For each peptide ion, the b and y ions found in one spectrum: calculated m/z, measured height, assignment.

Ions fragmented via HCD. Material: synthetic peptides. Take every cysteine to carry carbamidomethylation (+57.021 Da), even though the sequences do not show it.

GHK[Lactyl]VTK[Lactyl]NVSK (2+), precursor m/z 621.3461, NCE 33
peak 147.1128 I=9 y1; peak 195.0876 I=100 b2; peak 234.1448 I=23 y2; peak 333.2133 I=11 y3; peak 395.2037 I=62 b3;
peak 447.2562 I=10 y4; peak 494.2722 I=17 b4; peak 647.3723 I=14 y5; peak 748.4199 I=38 y6; peak 847.4883 I=61 y7;
peak 909.4789 I=18 b7; peak 1008.5472 I=11 b8; peak 1047.6045 I=80 y8

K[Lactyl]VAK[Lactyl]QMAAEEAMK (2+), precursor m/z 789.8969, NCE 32
peak 147.1128 I=23 y1; peak 278.1533 I=19 y2; peak 300.1918 I=60 b2; peak 349.1904 I=17 y3; peak 371.2289 I=64 b3;
peak 415.7257 I=1 b6^2+; peak 451.2442 I=2 b7^2+; peak 478.2330 I=12 y4; peak 486.7628 I=3 b8^2+; peak 504.7281 I=2 y9^2+;
peak 551.2841 I=3 b9^2+; peak 571.3450 I=15 b4; peak 604.7861 I=4 y10^2+; peak 607.2756 I=26 y5; peak 615.8054 I=1 b10^2+;
peak 640.3047 I=1 y11^2+; peak 678.3127 I=34 y6; peak 689.8389 I=1 y12^2+; peak 699.4036 I=11 b5; peak 749.3498 I=40 y7;
peak 830.4440 I=2 b6; peak 880.3903 I=32 y8; peak 901.4811 I=9 b7; peak 972.5182 I=6 b8; peak 1008.4489 I=44 y9;
peak 1208.5649 I=27 y10; peak 1279.6021 I=100 y11; peak 1378.6705 I=13 y12

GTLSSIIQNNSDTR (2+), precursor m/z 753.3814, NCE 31
peak 159.0764 I=10 b2; peak 175.1190 I=100 y1; peak 272.1605 I=27 b3; peak 276.1666 I=47 y2; peak 559.3086 I=3 b6;
peak 674.3468 I=2 y12^2+; peak 706.3115 I=27 y6; peak 724.8706 I=4 y13^2+; peak 834.3701 I=43 y7; peak 947.4541 I=88 y8;
peak 1060.5382 I=24 y9; peak 1147.5702 I=15 y10; peak 1230.5961 I=1 b12; peak 1234.6022 I=17 y11

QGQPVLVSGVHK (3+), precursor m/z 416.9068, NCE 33
peak 147.1128 I=23 y1; peak 186.0873 I=29 b2; peak 264.1505 I=4 y5^2+; peak 284.1717 I=78 y2; peak 313.6847 I=6 y6^2+;
peak 314.1459 I=51 b3; peak 383.2401 I=8 y3; peak 411.1987 I=14 b4; peak 440.2616 I=21 y4; peak 510.2671 I=17 b5;
peak 527.2936 I=100 y5; peak 623.3511 I=9 b6; peak 626.3621 I=66 y6; peak 722.4196 I=3 b7; peak 739.4461 I=55 y7;
peak 838.5145 I=13 y8; peak 935.5673 I=4 y9

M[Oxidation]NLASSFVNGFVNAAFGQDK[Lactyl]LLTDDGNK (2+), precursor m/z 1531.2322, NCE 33
peak 147.1128 I=57 y1; peak 262.0856 I=60 b2; peak 318.1772 I=41 y3; peak 375.1697 I=100 b3; peak 433.2041 I=44 y4;
peak 649.2787 I=79 y6; peak 762.3629 I=66 y7; peak 1375.6699 I=43 y12